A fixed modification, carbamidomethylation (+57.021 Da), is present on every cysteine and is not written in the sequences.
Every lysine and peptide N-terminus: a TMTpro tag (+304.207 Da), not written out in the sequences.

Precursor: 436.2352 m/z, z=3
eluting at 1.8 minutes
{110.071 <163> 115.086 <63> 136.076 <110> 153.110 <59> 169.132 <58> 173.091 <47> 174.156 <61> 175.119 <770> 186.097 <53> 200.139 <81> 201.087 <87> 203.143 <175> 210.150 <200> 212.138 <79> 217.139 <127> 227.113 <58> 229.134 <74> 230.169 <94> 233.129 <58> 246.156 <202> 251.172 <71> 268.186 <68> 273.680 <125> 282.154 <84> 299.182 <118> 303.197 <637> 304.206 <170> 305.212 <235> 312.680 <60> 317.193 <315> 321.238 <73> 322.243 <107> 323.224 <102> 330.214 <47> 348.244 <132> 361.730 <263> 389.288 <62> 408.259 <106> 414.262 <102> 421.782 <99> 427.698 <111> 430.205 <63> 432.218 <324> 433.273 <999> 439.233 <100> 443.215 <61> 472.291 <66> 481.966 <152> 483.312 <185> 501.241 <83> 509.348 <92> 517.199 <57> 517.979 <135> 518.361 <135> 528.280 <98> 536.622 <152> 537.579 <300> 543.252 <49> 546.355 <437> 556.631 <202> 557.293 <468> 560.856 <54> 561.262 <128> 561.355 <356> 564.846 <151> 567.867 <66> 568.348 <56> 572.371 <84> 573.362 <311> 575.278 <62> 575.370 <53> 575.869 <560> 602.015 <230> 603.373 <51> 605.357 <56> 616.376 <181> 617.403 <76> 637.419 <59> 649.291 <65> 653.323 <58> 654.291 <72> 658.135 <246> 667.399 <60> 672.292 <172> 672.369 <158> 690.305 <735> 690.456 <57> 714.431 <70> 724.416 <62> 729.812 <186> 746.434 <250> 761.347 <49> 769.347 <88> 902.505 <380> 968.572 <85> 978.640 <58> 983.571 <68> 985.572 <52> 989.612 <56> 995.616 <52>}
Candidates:
1. QLAEEDAAR (almost certain)
Modified residues: only the fixed ones
Elemental formula: C48[13C]7H92N14[15N]2O20
Theoretical neutral mass: 1305.6849 Da
Mass error: -0.9 ppm
Explained intensity: 32%
Cleavages seen: 8 of 8
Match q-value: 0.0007
Protein: Plectin (PLEC, Q15149)
Location: 1955-1963
Taxon: Homo sapiens
Observed mass: 1305.684 Da
Peak labels: [(175.119, "y1"), (246.156, "y2"), (299.182, "y3-H2O"), (305.212, "whole tag"), (317.193, "y3"), (432.218, "y4"), (433.273, "b1"), (443.215, "int(LAEE)"), (518.361, "a2"), (543.252, "y5-H2O"), (546.355, "b2"), (561.262, "y5"), (672.292, "y6-H2O"), (690.305, "y6"), (746.434, "b4"), (761.347, "y7")]

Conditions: The sample was sourced from Homo sapiens. Recorded for this sample: run type: fraction series; material: spinal cord tissue; extract: high-pH reversed-phase peptide fraction; fraction: 23. Proteins were subjected to digestion with trypsin. Instrument used: Orbitrap Astral. Fragmentation used: HCD.